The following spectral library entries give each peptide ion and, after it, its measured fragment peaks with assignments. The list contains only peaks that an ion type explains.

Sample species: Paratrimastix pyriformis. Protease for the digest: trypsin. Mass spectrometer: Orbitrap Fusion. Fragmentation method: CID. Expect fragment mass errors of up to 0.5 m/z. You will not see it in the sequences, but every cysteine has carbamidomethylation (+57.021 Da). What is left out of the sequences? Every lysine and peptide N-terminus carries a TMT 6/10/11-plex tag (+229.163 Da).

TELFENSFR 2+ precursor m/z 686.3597
305.26;61 "y2-NH3+"
331.36;82 "b1+"
460.32;293 "b2+"
506.29;98 "y4-NH3+"
523.29;534 "y4+"
545.32;55 "a3+"
573.39;322 "b3+"
677.48;999 "precursor-H2O++"
720.38;307 "b4+"
799.42;206 "y6+"
849.48;638 "b5+"
912.46;341 "y7+"
963.61;197 "b6+"
1032.58;98 "b7-H2O+"
1041.51;201 "y8+"
1042.31;53 "y8+ 13C"
1050.63;273 "b7+"
1197.72;139 "b8+"
ID confidence: secure, 99%

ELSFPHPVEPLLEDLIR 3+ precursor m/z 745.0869
401.36;136 "y3+"
470.95;650 "b6++"
519.50;211 "b7++"
559.30;238 "b3+"
569.28;237 "b8++"
633.56;965 "b9++"
647.85;747 "y11++"
688.43;195 "b4-H2O+"
706.51;859 "b4+"
707.57;308 "b4+ 13C"
758.46;121 "y6+"
803.36;123 "b5+"
940.56;999 "b6+"
941.64;454 "b6+ 13C"
968.56;809 "y8+"
969.69;626 "y8+ 13C"
1097.69;356 "y9+"
1196.69;143 "y10+"
1293.91;579 "y11+"
ID confidence: secure, 99%

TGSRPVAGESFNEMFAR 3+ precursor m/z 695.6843
316.22;284 "b4++"
524.33;562 "y4+"
542.95;395 "b9++"
586.59;254 "b10++"
614.31;319 "b4-NH3+"
689.97;785 "precursor-H2O+++"
716.76;160 "b12++"
767.42;399 "y6+"
781.22;501 "b13++"
847.28;999 "b14++"
878.12;258 "y16++"
920.34;273 "b15++"
956.38;625 "b16++"
1001.52;326 "y8+"
1002.52;243 "y8+ 13C"
1187.64;144 "y10+"
ID confidence: secure, 99%